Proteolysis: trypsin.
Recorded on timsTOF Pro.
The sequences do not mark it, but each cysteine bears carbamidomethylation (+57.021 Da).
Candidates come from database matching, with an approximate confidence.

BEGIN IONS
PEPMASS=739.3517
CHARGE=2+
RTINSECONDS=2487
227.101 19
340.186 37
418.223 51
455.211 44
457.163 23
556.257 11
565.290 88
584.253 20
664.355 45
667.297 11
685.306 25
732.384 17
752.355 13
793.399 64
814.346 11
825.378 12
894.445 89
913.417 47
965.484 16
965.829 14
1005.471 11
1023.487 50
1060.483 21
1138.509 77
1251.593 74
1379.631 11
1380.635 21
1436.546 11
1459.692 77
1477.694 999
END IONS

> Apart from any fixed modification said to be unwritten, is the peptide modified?
No modification to report.

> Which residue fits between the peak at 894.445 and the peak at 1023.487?
The observed gap, 129.042, agrees with the residue mass of glutamate (E), 129.043.

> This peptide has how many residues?
It has 12 residues.

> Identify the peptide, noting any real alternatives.
1) PEIDETEVFWGR, probability 0.99

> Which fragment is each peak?
b2 227.101
b3 340.186
y3 418.223
b4 455.211
a5 556.257
y4 565.290
b5 584.253
y5 664.355
b6-H2O 667.297
b6 685.306
y6 793.399
b7 814.346
y7 894.445
b8 913.417
y8-H2O 1005.471
y8 1023.487
b9 1060.483
y9 1138.509
y10 1251.593
y11 1380.635
precursor 1477.694

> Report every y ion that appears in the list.
y3, y4, y5, y6, y7, y8, y9, y10 and y11.

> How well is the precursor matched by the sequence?
Expected m/z 739.3515; deviation +0.2 ppm.